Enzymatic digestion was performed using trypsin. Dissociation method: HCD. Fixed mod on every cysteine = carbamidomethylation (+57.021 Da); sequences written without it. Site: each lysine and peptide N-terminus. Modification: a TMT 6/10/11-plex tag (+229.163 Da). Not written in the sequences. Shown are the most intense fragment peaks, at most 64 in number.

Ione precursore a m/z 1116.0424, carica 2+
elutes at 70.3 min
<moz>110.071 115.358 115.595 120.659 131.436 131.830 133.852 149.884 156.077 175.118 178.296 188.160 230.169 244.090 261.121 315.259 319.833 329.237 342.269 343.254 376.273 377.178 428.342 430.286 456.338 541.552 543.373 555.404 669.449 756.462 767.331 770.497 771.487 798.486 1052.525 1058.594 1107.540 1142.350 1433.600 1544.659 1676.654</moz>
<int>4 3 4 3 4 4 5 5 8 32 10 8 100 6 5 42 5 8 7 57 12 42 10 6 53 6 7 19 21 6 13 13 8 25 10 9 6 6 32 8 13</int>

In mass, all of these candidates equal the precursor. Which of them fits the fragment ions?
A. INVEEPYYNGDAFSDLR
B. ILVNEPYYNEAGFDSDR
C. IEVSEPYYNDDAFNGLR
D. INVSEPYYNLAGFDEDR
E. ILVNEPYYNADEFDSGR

Option: B; peptide: ILVNEPYYNEAGFDSDR. Matches among the b and y ions: 2 for A, 11 for B, 2 for C, 2 for D and 9 for E.

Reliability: almost certain
Explained peaks:
- y1, 175.118
- y3, 377.178
- y7, 767.331
- y12, 1433.600
- y14, 1676.654
- b1, 343.254
- b2, 456.338
- b3, 555.404
- b4, 669.449
- b5, 798.486
- b7, 1058.594
- a1, 315.259
- a2, 428.342
- a5, 770.497
- p-NH3++, 1107.540
- int. NE, 244.090
- int. PY, 261.121
- cleaved tag, 230.169